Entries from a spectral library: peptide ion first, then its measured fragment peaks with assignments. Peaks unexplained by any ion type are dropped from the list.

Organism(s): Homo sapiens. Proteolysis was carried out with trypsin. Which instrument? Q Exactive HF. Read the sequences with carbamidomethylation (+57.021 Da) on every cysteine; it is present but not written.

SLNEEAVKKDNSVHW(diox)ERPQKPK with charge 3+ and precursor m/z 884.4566
201.123: 29 = b2
226.155: 9 = y2-H2O
244.092: 12 = int. NE
244.165: 100 = y2
315.165: 14 = b3
444.209: 11 = b4
573.252: 15 = b5
597.370: 12 = y5
610.313: 8 = y9-H2O++
619.326: 9 = y9++
626.276: 10 = b6-H2O
644.286: 26 = b6
743.354: 10 = b7
753.468: 14 = y6
769.392: 30 = y12++
776.392: 26 = b14++
817.745: 26 = y20+++
878.449: 42 = precursor-H2O+++
878.786: 85 = precursor-NH3+++
882.514: 30 = y7
890.950: 14 = y14++
955.008: 30 = y15++
999.560: 11 = b9
1004.539: 27 = y16++
1031.546: 13 = y17-NH3++
1040.059: 48 = y17++
1083.560: 14 = y8-NH3
1096.556: 13 = b10-H2O
1104.577: 42 = y18++
1114.573: 16 = b10
1169.095: 11 = y19++
1169.606: 29 = y19++ M+1
1204.616: 48 = b20++
1219.631: 13 = y9-H2O
1226.113: 32 = y20++
1397.672: 9 = b13-NH3
1414.706: 11 = b13
Match probability: 0.90